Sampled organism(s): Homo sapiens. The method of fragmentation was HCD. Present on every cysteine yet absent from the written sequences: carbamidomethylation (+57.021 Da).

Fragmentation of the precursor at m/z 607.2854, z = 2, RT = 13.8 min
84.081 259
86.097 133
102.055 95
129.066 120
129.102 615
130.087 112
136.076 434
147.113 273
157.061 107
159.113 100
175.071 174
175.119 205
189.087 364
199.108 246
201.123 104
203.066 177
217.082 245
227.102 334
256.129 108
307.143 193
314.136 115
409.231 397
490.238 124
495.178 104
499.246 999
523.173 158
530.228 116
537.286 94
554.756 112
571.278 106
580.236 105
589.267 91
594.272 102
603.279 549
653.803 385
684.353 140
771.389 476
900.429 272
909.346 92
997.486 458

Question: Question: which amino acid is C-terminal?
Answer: R, that is, arginine.

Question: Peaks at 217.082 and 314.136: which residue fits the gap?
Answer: With a residue mass of 97.053, proline (P) matches the gap of 97.054.

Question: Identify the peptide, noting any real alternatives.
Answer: SEPESFQPHR (confidence 0.99)

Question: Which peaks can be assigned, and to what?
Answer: 499.246 (y8^2) | 771.389 (y6) | 997.486 (y8) | 409.231 (y3) | 189.087 (a2) | 227.102 (int(EP)) | 900.429 (y7) | 199.108 (int(EP-CO)) | 217.082 (b2) | 175.119 (y1) | 684.353 (y5) | 490.238 (y8-H2O^2) | 314.136 (b3) | 554.756 (y9-H2O^2) | 102.055 (E immonium) | 537.286 (y4)

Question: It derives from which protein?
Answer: Sterol 26-hydroxylase, mitochondrial (CYP27A1, Q02318), residues 439 to 448.